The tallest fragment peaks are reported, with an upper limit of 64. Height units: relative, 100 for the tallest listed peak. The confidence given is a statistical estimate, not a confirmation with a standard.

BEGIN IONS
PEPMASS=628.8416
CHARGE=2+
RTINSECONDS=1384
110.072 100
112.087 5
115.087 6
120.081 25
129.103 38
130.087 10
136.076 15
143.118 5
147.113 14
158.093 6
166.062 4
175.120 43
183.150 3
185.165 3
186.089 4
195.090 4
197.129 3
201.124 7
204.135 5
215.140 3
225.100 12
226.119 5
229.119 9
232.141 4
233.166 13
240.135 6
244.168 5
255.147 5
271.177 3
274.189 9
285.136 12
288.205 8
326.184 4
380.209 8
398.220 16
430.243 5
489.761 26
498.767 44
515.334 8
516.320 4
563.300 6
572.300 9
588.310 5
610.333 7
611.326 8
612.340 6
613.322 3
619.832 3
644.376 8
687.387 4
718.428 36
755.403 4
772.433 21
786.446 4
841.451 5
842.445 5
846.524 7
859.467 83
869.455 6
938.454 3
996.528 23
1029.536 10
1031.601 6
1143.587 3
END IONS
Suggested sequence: LFHSQENIIR
Match probability: 99%
Mods: none
Elemental formula: C56H89N17O16
Calculated monoisotopic mass: 1255.6673 Da
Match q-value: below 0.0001
Annotated peaks:
110.072	immonium H
859.467	y7
498.767	y8++
175.120	y1
489.761	y8-H2O++
120.081	immonium F
996.528	y8
772.433	y6
398.220	b3
233.166	a2
285.136	int(FH)
225.100	int(HS)
572.300	y9++
515.334	y4
644.376	y5
288.205	y2
380.209	b3-H2O
158.093	y1-NH3
563.300	y9-H2O++
841.451	y7-H2O
842.445	y7-NH3
112.087	immonium R-NH3
755.403	y6-NH3
271.177	y2-NH3
1143.587	y9

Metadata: Enzymatic digestion was performed using trypsin. Method used for fragmentation: HCD.